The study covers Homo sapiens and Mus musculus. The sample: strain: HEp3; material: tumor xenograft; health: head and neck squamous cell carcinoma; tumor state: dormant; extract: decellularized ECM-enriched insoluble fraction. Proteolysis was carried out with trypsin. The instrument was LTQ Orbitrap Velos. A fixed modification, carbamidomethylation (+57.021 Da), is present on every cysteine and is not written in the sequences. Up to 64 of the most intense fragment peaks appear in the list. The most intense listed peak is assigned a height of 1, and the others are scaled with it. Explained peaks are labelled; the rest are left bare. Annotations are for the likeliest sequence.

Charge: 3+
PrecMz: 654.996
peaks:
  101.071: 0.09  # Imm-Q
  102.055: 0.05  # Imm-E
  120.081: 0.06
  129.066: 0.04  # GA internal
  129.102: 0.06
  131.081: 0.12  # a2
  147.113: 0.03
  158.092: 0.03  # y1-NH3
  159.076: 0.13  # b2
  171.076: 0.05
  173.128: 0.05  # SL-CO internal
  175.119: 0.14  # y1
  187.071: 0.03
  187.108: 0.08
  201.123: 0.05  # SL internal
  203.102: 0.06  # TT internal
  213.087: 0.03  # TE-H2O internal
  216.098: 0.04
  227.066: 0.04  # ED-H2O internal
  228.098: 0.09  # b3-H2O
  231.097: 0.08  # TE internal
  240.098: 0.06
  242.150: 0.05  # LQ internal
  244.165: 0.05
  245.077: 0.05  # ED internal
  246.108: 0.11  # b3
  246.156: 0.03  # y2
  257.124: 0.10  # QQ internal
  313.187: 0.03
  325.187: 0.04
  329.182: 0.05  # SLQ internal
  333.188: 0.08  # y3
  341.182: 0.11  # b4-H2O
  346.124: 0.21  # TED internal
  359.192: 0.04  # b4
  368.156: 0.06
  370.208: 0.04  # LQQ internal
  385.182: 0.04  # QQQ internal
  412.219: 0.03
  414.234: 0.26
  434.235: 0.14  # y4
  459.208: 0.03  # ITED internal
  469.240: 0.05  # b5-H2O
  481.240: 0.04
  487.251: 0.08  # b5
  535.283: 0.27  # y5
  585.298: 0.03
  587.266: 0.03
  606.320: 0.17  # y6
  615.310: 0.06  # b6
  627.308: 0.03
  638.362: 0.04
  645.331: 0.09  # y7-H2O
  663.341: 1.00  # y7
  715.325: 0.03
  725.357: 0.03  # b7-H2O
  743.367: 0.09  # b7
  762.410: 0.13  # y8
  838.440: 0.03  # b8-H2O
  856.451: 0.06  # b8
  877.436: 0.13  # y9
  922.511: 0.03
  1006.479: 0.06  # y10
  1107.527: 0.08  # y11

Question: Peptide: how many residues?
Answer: The peptide has 19 residues.

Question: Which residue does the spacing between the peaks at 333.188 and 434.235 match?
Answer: It works out to 101.047, which fits threonine (T) (residue mass 101.048).

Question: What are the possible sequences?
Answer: SASLQQQITEDVGATTSAR
How sure: very high

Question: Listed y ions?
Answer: y1, y2, y3, y4, y5, y6, y7, y8, y9, y10 and y11.

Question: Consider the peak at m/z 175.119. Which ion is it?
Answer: The signal at m/z 175.119 is annotated y1: the last residue (R), charge 1+.